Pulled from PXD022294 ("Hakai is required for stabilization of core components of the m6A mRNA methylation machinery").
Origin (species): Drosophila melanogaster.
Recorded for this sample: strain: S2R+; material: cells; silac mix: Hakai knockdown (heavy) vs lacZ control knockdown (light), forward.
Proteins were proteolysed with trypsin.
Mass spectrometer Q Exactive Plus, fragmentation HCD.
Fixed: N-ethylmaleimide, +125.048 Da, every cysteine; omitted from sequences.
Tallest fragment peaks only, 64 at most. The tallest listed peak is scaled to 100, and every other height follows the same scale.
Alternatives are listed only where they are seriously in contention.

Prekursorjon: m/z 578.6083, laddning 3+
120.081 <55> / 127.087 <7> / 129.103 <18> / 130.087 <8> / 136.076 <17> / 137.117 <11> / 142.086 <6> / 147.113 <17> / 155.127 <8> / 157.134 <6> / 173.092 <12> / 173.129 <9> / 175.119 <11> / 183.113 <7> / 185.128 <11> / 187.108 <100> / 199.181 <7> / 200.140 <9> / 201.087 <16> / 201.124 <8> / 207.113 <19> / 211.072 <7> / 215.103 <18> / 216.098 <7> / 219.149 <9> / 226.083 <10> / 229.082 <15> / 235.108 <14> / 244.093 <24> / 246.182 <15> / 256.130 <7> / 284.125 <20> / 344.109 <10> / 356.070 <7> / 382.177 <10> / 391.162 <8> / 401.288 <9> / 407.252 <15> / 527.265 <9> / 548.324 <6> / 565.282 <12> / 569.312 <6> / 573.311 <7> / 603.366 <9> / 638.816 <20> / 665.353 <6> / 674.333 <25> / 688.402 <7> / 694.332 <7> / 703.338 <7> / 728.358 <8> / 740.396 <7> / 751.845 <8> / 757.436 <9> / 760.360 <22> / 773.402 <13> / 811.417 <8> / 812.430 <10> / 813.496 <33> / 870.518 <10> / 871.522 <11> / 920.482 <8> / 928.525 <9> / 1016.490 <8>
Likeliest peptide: DVNEFLM[Oxidation]EHLDEVK (confidence 99%)
Modified residues: oxidation on M7 | Formula: C75H116N18O27S | Precursor mass error: +3.0 ppm | Intensity explained: 38% | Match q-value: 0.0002 | Taxon: Drosophila melanogaster
Ions assigned:
120.081: F immonium
129.103: y(1)-H2O
130.087: y(1)-NH3
147.113: y(1)
187.108: a(2)
215.103: b(2)
246.182: y(2)
391.162: int NEF
565.282: y(9)++
638.816: y(10)++
694.332: y(11)-H2O++
703.338: y(11)++
728.358: y(12)-CH4SO++
740.396: y(6)
751.845: y(12)-NH3++
760.360: y(12)++